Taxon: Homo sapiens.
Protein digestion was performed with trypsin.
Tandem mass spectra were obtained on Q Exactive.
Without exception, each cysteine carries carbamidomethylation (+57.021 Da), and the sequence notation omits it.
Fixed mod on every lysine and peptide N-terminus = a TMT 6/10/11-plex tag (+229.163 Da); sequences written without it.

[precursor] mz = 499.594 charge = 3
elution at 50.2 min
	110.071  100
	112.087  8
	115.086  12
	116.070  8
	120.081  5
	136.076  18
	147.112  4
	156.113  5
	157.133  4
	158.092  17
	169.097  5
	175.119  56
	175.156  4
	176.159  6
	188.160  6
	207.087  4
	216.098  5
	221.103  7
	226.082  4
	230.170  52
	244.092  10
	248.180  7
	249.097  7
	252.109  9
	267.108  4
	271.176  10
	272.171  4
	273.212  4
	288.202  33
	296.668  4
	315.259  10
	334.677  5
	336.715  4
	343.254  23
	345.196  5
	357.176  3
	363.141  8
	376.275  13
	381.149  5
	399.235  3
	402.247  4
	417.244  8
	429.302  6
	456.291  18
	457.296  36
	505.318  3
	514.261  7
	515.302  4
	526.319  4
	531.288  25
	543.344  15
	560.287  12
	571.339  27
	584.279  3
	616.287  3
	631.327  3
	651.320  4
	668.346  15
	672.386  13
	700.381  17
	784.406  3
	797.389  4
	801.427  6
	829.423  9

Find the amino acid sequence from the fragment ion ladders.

The 3+ precursor at m/z 499.594 corresponds to a neutral mass of 1495.760 Da.

y ions in order from the C-terminus, measured from water plus a proton (19.018):
y1 175.119: +156.101 = R
y2 288.202: +113.083 = L/I
y3 417.244: +129.042 = E
y4 531.288: +114.044 = N
y5 668.346: +137.058 = H
y6 797.389: +129.043 = E
Last y ion to MH+: 699.38 = a gap of unknown composition

The b series goes from the N-terminus, and its starting value is a proton (1.007):
b1 343.254: +342.247 = L/I with the terminal +229.16
b2 457.296: +114.042 = N
b3 571.339: +114.043 = N
b4 700.381: +129.042 = E
b5 829.423: +129.042 = E

The match is the peptide LNNEEHNELR. Its calculated mass is 1495.758 Da. Caveat: nothing in these steps tells L from I.

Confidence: 0.99
Fragment annotation:
175.119 y1
288.202 y2
417.244 y3
531.288 y4
668.346 y5
334.677 y5²⁺
797.389 y6
343.254 b1
457.296 b2
571.339 b3
700.381 b4
829.423 b5
158.092 y1-NH3
271.176 y2-NH3
399.235 y3-H2O
514.261 y4-NH3
651.320 y5-NH3
315.259 a1
429.302 a2
543.344 a3
672.386 a4
801.427 a5
216.098 NE-CO internal
226.082 NE-H2O internal
244.092 NE internal
249.097 EH-H2O internal
252.109 HN internal
267.108 EH internal
357.176 NEL internal
363.141 EHN-H2O internal
381.149 EHN internal
110.071 imm H
112.087 imm R-NH3
230.170 tag ion